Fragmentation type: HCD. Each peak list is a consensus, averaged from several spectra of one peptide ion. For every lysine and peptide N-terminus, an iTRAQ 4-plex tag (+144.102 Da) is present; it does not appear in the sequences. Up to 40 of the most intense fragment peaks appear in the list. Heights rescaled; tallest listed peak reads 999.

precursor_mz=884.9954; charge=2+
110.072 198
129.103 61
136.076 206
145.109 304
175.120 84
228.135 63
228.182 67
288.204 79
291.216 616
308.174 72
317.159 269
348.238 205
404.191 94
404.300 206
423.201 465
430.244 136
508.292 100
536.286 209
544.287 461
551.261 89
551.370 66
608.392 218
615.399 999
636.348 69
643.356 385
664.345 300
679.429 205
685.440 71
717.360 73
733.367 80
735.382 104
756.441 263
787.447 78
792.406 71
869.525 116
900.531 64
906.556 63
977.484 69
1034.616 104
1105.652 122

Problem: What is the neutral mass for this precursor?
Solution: 1767.976 Da. Working: subtract the proton mass 1.00728 from the m/z, then multiply by 2.

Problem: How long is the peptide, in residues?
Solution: Peptide length = 14 residues.

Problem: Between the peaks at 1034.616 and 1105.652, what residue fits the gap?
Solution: It works out to 71.036, which fits alanine (A) (residue mass 71.037).

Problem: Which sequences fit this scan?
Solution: YDLQAGANIAGFLK
Conf.: confident, 99%

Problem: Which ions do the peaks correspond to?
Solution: imm. Y (136.076), tag ion (145.109), internal NI (228.135), y1 (291.216), b1 (308.174), y2 (404.300), b2 (423.201), a3 (508.292), b3 (536.286), y3 (551.370), y4 (608.392), a4 (636.348), b4 (664.345), y5 (679.429), b5 (735.382), b6 (792.406), y7 (906.556), b8 (977.484), y9 (1034.616), y10 (1105.652)

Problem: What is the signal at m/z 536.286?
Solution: m/z 536.286 is assigned as b3, that is, the first 3 residues (YDL), charge 1+.